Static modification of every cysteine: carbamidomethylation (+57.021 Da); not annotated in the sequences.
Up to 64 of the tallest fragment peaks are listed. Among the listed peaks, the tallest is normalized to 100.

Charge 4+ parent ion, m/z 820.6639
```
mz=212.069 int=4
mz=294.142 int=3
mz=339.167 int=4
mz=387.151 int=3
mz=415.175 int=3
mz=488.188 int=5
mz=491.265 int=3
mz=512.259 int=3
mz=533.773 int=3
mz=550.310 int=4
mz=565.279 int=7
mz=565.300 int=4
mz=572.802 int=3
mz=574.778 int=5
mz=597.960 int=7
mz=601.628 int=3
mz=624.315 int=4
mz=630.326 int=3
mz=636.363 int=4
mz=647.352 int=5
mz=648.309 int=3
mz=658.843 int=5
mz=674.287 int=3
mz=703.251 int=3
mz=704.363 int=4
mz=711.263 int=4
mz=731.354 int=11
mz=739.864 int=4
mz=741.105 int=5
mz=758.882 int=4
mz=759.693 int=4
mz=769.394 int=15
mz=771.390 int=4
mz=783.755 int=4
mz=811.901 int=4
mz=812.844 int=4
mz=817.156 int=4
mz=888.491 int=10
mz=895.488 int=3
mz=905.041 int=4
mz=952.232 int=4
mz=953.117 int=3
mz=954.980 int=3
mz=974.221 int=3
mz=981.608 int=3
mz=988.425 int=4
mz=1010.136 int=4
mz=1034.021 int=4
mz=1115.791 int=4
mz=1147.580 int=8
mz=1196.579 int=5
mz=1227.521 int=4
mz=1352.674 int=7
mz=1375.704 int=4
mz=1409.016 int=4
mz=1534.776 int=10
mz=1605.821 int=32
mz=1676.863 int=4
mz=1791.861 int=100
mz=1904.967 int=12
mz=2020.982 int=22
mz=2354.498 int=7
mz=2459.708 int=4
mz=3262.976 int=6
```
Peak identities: {"y8": 769.394, "y15": 1534.776, "y15^3": 512.259, "y16": 1605.821, "y17": 1676.863, "y18": 1791.861, "y18^3": 597.960, "y19": 1904.967, "y24^2": 1196.579, "b5": 647.352, "b7": 888.491, "b10": 1147.580, "b12": 1375.704, "y11-H2O^2": 572.802, "y15-H2O^2": 758.882, "b5-NH3": 630.326, "b10-H2O^2": 565.279, "internal DAAE": 387.151}
Candidates:
1. KIYQNIQDGSLDLDAAESGVQHKPSAPQGGR (confidence 90%)
Precursor mass error: -0.5 ppm
Bonds covered: 9 of 30
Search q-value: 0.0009
Precursor neutral mass: 3278.626 Da
Residues the ladder does not order: K1-N5, I6-Q7, D8-S10, L11-D12, E17-K23, P24-R31

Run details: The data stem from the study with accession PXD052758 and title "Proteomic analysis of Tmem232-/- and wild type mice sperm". Taxon: Mus musculus. Sample details: material: sperm from caudal epididymis; time: 8 weeks old; multiplexed genotypes: Tmem232 knockout and wild type. Proteolysis was carried out with trypsin. Instrument for these spectra: timsTOF Pro. Fragments with a clear isotope pattern were recalculated as singly charged ions.